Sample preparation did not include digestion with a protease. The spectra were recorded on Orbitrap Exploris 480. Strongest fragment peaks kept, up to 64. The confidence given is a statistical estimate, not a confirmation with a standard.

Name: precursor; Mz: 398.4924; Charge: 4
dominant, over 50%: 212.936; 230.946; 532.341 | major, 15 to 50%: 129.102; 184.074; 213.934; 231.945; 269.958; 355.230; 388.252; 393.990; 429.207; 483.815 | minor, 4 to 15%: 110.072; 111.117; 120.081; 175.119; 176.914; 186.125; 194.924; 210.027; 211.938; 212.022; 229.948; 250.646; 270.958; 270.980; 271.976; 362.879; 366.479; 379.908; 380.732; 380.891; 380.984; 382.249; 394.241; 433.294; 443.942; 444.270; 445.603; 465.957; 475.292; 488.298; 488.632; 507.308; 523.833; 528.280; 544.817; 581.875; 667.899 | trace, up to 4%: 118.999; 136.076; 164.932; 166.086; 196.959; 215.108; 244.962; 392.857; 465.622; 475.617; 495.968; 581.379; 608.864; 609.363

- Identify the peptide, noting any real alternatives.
  - AGKGDVPTKRPPVLR, 0.99

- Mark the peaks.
  175.12 [y1]; 581.38 [y5]; 433.29 [y7²⁺]; 483.82 [y8²⁺]; 532.34 [y9²⁺]; 355.23 [y9³⁺]; 581.88 [y10²⁺]; 388.25 [y10³⁺]; 667.90 [y12²⁺]; 445.60 [y12³⁺]; 488.30 [y13³⁺]; 366.48 [y13⁴⁺]; 507.31 [y14³⁺]; 380.73 [y14⁴⁺]; 429.21 [b5]; 215.11 [b5²⁺]; 528.28 [b6]; 523.83 [y9-NH3²⁺]; 393.99 [parent-H2O⁴⁺]; 380.98 [y14⁴⁺ M+1]; 394.24 [parent-H2O⁴⁺ M+1]; 488.63 [y13³⁺ M+1]